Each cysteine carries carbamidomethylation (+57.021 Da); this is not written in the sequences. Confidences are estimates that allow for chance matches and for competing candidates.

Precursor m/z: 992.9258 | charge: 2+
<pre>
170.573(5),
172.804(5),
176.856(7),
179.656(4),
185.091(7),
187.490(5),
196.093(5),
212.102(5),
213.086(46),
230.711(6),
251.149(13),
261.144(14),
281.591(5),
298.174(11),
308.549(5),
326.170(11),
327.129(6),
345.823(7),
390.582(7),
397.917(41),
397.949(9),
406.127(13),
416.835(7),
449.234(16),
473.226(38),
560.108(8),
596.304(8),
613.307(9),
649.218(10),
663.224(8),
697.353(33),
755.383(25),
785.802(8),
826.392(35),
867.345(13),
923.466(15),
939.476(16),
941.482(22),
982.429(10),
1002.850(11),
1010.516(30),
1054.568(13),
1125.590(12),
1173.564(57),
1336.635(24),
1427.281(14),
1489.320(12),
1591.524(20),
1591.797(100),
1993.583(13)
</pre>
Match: M(+15.99)EENEYYAIETFGSTGK [confident]
Protein: Methionine aminopeptidase 2 (G4VD99); Position in protein: 340-356
Peak identities:
* 213.086 = b2-CH4SO
* 406.127 = b3
* 449.234 = y5
* 596.304 = y6
* 649.218 = b5
* 697.353 = y7
* 826.392 = y8
* 939.476 = y9
* 1010.516 = y10
* 1173.564 = y11
* 1336.635 = y12
Probable second peptide in the scan: IHAQYAASVLAGQSNPDIE/2 at m/z 992.49, with b2 251.149, y2 261.144, y4 473.226, b5 613.307, b7 755.383, b9 941.482, b10 1054.568

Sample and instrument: The specimen is from Schistosoma mansoni. Conditions of this sample: material: esophageal fragment of adult worm; time: adult, 45 days after mouse infection. The protein sample was treated with trypsin for digestion. Instrument | Q Exactive HF.